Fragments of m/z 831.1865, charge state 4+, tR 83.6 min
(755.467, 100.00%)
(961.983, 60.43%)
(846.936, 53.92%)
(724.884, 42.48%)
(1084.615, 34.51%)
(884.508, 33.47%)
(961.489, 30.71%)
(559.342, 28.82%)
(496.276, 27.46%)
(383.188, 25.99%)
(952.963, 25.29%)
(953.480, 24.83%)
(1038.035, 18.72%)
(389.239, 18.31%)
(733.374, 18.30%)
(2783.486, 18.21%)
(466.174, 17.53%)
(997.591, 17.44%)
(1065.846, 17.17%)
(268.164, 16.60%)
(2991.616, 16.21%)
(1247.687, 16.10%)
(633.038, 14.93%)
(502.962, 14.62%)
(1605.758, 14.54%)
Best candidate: SVVLMSHLGRPDGVPM[Oxidation]PDK[Acetyl]YSLEPVAVELK - 0.85
Mods: oxidation on M16 and acetylation on K19
Chemical formula: C148H241N37O45S2
Calculated mass: 3320.7149 Da
Precursor error: +0.6 ppm
Source protein: Phosphoglycerate kinase 1 (PGK1, P00558)
Residues: 57-86
Observed mass: 3320.717 Da
Assignments: y3 at 389.239, y5 at 559.342, y7 at 755.467, y8 at 884.508, y9 at 997.591, y10 at 1084.615, y11 at 1247.687, b14++ at 724.884, b16++ at 846.936, b18++ at 952.963, b19++ at 1038.035, b3-H2O at 268.164, internal PVAVE at 496.276

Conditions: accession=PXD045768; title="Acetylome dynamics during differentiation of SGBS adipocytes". This sample is of Homo sapiens origin. Conditions of this sample: strain: SGBS; material: differentiating adipocytes (cells); treatment: adipogenic differentiation; extract: acetyl-lysine immunoaffinity enriched peptides. The protease here was trypsin. Instrument: Q Exactive HF.